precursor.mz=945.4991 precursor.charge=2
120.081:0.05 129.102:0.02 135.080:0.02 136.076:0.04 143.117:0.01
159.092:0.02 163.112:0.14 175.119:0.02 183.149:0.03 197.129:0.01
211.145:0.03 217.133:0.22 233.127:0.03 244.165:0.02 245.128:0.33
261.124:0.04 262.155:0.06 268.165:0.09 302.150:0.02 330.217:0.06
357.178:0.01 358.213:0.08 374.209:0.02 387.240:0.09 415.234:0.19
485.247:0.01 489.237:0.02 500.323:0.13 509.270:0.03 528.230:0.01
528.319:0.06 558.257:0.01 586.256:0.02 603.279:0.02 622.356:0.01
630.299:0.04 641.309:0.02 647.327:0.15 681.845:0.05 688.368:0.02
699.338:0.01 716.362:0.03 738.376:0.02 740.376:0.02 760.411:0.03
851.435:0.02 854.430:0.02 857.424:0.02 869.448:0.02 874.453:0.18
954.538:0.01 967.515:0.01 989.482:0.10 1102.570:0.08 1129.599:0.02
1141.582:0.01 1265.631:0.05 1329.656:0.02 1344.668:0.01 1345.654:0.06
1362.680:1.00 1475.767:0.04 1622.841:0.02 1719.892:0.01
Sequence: GLPFIPYLDNLPNFNR
Chance of being right: 99%
Other possibilities: none close
Formula: C90H132N22O23 | Calculated monoisotopic mass: 1888.9836 Da | Explained intensity: 83% | Measured neutral mass: 1888.984 Da
Fragment matches:
175.119 y1
647.327 y5
760.411 y6
874.453 y7
989.482 y8
1102.570 y9
1265.631 y10
1362.680 y11
681.845 y11²⁺
1475.767 y12
1622.841 y13
1719.892 y14
268.165 b3
415.234 b4
528.319 b5
630.299 y5-NH3
857.424 y7-NH3
1344.668 y11-H2O
1345.654 y11-NH3
851.435 y14-H2O²⁺
143.117 a2
387.240 a4
500.323 a5
183.149 int. LP-CO
211.145 int. LP
217.133 int. PF-CO
233.127 int. PY-CO
245.128 int. PF
261.124 int. PY
358.213 int. LPF
374.209 int. IPY
489.237 int. PYLD
603.279 int. PYLDN
716.362 int. PYLDNL
120.081 Imm-F
136.076 Imm-Y

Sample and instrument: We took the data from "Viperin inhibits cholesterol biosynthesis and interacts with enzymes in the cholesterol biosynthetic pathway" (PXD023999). Material from Homo sapiens was analysed. Sample conditions: strain: HEK293T; material: cells; genotype: 3x-FLAG-viperin overexpression; treatment: anti-FLAG pull-down; extract: anti-FLAG immunoprecipitation. Proteins were cut into peptides with trypsin. MS/MS on Orbitrap Fusion, fragmentation by HCD.